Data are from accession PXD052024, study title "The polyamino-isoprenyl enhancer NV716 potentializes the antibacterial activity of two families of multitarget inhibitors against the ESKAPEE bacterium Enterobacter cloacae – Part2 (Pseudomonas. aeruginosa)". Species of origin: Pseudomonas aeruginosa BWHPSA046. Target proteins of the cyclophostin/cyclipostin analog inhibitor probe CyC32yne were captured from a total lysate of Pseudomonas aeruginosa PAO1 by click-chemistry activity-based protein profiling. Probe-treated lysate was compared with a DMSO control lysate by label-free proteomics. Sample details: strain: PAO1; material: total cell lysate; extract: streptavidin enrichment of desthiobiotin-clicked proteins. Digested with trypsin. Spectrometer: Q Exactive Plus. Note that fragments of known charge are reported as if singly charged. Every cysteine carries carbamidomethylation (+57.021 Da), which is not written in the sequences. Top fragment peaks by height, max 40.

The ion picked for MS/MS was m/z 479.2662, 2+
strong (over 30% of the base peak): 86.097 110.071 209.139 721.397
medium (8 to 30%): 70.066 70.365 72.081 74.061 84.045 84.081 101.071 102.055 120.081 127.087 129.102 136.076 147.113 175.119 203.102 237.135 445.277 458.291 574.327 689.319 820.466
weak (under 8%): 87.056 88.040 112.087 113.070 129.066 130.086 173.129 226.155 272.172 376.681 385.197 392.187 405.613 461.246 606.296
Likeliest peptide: HVFLATNR - 0.99
Monoisotopic mass: 956.5192 Da
Mass error: -1.4 ppm
Intensity explained: 64%
Bonds covered: 5 of 7
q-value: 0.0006
From protein: tRNA 5-methylaminomethyl-2-thiouridine biosynthesis bifunctional protein MnmC (mnmC, Q9HYF0)
Residues: 38-45
Taxon: Pseudomonas aeruginosa
Observed mass: 956.518 Da
Residues the ladder does not order: A5-N7
Fragment annotation: 72.081 = imm(V); 74.061 = imm(T); 86.097 = imm(L/I); 87.056 = imm(N); 110.071 = imm(H); 112.087 = imm(R-NH3); 120.081 = imm(F); 175.119 = y1; 209.139 = a2; 237.135 = b2; 461.246 = y4; 574.327 = y5; 721.397 = y6; 820.466 = y7